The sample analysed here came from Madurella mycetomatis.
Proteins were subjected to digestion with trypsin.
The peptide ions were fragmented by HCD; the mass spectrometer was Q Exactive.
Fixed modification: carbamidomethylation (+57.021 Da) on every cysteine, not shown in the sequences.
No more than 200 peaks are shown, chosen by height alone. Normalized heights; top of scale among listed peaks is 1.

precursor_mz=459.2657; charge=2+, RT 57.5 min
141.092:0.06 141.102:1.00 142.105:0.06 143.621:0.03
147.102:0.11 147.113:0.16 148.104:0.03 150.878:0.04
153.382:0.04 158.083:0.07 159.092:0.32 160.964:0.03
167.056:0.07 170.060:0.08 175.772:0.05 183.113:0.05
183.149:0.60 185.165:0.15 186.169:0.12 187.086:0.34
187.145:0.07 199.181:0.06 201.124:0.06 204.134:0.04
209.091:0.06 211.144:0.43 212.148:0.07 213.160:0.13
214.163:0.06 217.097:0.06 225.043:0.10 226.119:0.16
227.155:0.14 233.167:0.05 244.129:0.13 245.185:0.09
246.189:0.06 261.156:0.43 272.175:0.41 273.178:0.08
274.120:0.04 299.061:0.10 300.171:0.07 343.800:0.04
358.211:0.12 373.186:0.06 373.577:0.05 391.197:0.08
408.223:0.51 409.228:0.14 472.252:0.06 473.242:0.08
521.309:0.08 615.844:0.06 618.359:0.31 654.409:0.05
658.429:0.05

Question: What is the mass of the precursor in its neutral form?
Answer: 916.517 Da, found by subtracting 1.00728 from the m/z and multiplying the difference by 2.

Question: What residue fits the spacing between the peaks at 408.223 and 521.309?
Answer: With a residue mass of 113.084, leucine or isoleucine (L/I) matches the gap of 113.086.

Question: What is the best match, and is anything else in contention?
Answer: LWPIFNK
Probability correct: 0.98

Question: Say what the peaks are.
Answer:
147.113,y(1)
159.092,immonium W
244.129,y(2)-NH3
261.156,y(2)
272.175,a(2)
273.178,a(2) 13C
300.171,b(2)
358.211,PIF internal
391.197,y(3)-NH3
408.223,y(3)
409.228,y(3) 13C
521.309,y(4)
618.359,y(5)

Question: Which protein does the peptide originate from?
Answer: Elongation of fatty acids protein (MMYC01_201452, A0A175WC39), residues 21 to 27.

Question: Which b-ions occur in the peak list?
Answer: b2.